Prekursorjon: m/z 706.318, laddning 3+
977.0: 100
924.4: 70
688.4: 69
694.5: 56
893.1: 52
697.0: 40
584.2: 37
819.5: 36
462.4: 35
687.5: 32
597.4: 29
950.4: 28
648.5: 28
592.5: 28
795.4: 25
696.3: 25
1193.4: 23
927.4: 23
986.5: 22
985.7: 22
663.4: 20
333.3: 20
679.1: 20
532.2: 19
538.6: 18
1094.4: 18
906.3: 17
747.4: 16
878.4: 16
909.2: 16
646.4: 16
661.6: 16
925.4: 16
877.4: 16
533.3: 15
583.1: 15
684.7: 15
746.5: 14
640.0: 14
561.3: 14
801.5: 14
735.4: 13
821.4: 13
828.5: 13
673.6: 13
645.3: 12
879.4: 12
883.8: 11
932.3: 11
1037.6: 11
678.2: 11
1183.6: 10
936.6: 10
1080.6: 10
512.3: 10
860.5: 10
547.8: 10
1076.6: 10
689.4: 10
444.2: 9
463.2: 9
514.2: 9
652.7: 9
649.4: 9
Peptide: ATQSQM[Oxidation]SAESGVEM[Oxidation]SVESVK, high, 99%
Mods: oxidation on M6 and oxidation on M14
Explained intensity: 54%
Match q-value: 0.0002
Residues whose order the peaks leave open: A1-Q3, S4-Q5, V19-K20
Assigned peaks:
| m/z | ion |
|---|---|
| 333.3 | y3 |
| 462.4 | y4 |
| 463.2 | y4 isotope |
| 547.8 | b11^2+ |
| 561.3 | y5 |
| 584.2 | y11^2+ |
| 597.4 | b12^2+ |
| 645.3 | b6-H2O |
| 646.4 | b6-NH3 |
| 648.5 | y6 |
| 649.4 | y6 isotope |
| 663.4 | b6 |
| 684.7 | y13^2+ |
| 735.4 | b14^2+ |
| 795.4 | y7 |
| 801.5 | y15^2+ |
| 819.5 | b16-H2O^2+ |
| 821.4 | b8 |
| 828.5 | b16^2+ |
| 893.1 | b17^2+ |
| 909.2 | y17^2+ |
| 924.4 | y8 |
| 925.4 | y8 isotope |
| 932.3 | b9-H2O |
| 936.6 | b18^2+ |
| 950.4 | b9 |
| 977.0 | b19-H2O^2+ |
| 1037.6 | b10 |
| 1080.6 | y10 |
| 1094.4 | b11 |
| 1193.4 | b12 |

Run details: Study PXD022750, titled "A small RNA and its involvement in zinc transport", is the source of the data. Sample origin: Haloferax volcanii. Experimental condition: strain: H66; genotype: wild type; material: cells; extract: cytosolic fraction; medium: Hv-Ca medium with uracil; time: exponential phase (OD650 0.6-0.74). Peptides were generated by digestion with trypsin. The instrument was LTQ Orbitrap Velos, and the fragmentation method was CID. Expect fragment mass errors of up to 0.5 m/z.